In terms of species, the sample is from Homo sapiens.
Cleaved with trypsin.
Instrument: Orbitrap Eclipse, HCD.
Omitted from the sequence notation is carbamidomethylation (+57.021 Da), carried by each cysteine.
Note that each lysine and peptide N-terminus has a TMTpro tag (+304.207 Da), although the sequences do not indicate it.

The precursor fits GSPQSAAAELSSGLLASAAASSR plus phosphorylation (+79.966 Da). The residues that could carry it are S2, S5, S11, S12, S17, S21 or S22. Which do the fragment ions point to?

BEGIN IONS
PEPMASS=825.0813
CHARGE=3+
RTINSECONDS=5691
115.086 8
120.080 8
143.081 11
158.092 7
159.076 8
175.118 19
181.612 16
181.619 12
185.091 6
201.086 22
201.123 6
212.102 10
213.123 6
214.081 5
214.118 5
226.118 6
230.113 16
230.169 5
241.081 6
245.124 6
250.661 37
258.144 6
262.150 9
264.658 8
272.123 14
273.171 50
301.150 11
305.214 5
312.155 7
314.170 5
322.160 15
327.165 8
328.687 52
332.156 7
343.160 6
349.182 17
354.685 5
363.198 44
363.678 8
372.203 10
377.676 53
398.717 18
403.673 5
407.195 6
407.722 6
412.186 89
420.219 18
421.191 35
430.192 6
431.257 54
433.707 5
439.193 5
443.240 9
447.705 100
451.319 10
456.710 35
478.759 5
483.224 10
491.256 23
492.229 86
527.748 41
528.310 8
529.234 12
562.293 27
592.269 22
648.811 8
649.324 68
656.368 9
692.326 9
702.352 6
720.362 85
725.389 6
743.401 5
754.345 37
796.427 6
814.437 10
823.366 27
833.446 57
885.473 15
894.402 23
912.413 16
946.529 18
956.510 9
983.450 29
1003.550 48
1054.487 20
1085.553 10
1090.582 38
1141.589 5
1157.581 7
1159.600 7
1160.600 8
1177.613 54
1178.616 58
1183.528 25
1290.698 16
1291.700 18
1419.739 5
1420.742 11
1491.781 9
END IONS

The assignment to S2 agrees with b2 at 529.234 and b4 at 754.345, while the assignment to S5 does not. Putting the modification on S2 matches b4 at 754.345, b7 at 983.450 and y13 at 1177.613; putting it on S11 does not. For b4 at 754.345, y12 at 1090.582 and y13 at 1177.613, S2 gives a match and placement on S12 gives none. The site turns out to be S2: GS[Phospho]PQSAAAELSSGLLASAAASSR.

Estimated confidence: 99%
Matched peaks: int. AA-CO = 115.086 | int. AA = 143.081 | y1-NH3 = 158.092 | int. SA = 159.076 | y1 = 175.118 | int. AE = 201.086 | int. LS = 201.123 | int. SAA-H2O = 212.102 | int. AAA = 214.118 | int. PQ = 226.118 | int. SAA = 230.113 | y2-NH3 = 245.124 | int. SGL = 258.144 | y2 = 262.150 | int. AAE = 272.123 | int. SAAA = 301.150 | intact tag = 305.214 | int. AEL = 314.170 | y3-NH3 = 332.156 | int. AAAE = 343.160 | y3 = 349.182 | y4 = 420.219 | b2-H3PO4 = 431.257 | y5 = 491.256 | b3-H3PO4 = 528.310 | b2 = 529.234 | y6 = 562.293 | y7 = 649.324 | b4-H3PO4 = 656.368 | y8-H2O = 702.352 | y8 = 720.362 | b5-H3PO4 = 743.401 | b4 = 754.345 | b6-H3PO4 = 814.437 | b5-H2O = 823.366 | y9 = 833.446 | b7-H3PO4 = 885.473 | b6-H2O = 894.402 | b6 = 912.413 | y10 = 946.529 | b8-H3PO4 = 956.510 | b7 = 983.450 | y11 = 1003.550 | b8 = 1054.487 | b9-H3PO4 = 1085.553 | y12 = 1090.582 | y13-H2O = 1159.600 | y13-H2O 13C = 1160.600 | y13 = 1177.613 | y13 13C = 1178.616 | b9 = 1183.528 | y14 = 1290.698 | y14 13C = 1291.700 | y15 = 1419.739